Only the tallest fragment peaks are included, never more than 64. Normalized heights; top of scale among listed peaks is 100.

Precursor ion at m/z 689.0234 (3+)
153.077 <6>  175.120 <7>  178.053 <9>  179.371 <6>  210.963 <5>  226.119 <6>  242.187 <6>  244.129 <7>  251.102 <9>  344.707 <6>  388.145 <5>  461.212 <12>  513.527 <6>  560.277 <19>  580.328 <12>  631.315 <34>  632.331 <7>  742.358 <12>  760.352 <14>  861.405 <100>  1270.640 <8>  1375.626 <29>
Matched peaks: 175.120 y1, 226.119 internal-AAT-H2O, 242.187 b2, 244.129 internal-AAT, 461.212 y4, 560.277 y5, 631.315 y6, 742.358 y7-H2O, 760.352 y7, 861.405 y8
Matches:
1. IKKYEAEAATVTEAVNGDR [90%]
Mods: none
Elemental formula: C88H145N25O32
Calculated mass: 2064.0487 Da
Error: -0.2 ppm
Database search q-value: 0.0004
Precursor neutral mass: 2064.048 Da

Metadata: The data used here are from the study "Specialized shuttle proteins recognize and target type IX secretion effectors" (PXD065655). Sample: Flavobacterium johnsoniae. Conditions of this sample: strain: CJ1827 (streptomycin-resistant derivative of ATCC 17061); material: cell lysate; medium: Casitone Yeast Extract (CYE); extract: anti-GFP co-immunoprecipitation after DSSO cross-linking. The digestion used trypsin. Acquisition was done on Q Exactive Plus. Fragment m/z values are singly charged equivalents where a charge could be assigned, and as recorded otherwise.